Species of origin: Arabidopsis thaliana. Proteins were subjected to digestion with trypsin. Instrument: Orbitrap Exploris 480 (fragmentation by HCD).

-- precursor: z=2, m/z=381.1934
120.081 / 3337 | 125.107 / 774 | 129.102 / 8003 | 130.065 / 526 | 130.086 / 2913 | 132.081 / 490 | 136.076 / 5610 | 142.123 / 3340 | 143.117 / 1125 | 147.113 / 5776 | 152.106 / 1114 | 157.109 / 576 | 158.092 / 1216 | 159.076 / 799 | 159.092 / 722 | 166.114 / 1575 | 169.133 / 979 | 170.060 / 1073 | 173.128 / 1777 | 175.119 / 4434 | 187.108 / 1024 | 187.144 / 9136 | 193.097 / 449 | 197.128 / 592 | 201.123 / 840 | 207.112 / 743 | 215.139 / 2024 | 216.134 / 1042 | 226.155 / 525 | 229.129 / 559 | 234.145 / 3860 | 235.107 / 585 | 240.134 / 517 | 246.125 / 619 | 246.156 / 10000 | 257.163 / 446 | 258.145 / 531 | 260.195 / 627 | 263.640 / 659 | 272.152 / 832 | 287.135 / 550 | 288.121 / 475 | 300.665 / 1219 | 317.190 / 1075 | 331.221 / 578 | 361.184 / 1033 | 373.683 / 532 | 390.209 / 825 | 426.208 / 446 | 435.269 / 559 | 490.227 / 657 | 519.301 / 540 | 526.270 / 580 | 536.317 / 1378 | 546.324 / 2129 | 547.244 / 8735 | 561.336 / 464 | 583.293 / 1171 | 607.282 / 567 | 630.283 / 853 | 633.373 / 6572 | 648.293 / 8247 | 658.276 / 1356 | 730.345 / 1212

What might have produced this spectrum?
LTGEDAR
Estimated confidence: firm

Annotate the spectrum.
y(1)-H2O = 157.11, y(1)-NH3 = 158.09, y(1) = 175.12, a(2) = 187.14, b(2)-H2O = 197.13, b(2) = 215.14, y(2)-NH3 = 229.13, y(2) = 246.16, int(TGE) = 288.12, y(3) = 361.18, y(4) = 490.23, y(5) = 547.24, y(6)-H2O = 630.28, y(6) = 648.29

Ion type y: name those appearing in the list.
y1, y2, y3, y4, y5 and y6.

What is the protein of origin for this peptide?
Glycolate oxidase 1 (GLO1, Q9LRR9), residues 233 to 239; the same sequence is also encoded elsewhere (other genes: 7).

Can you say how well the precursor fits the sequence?
The error is +0.9 ppm relative to the theoretical m/z of 381.1930.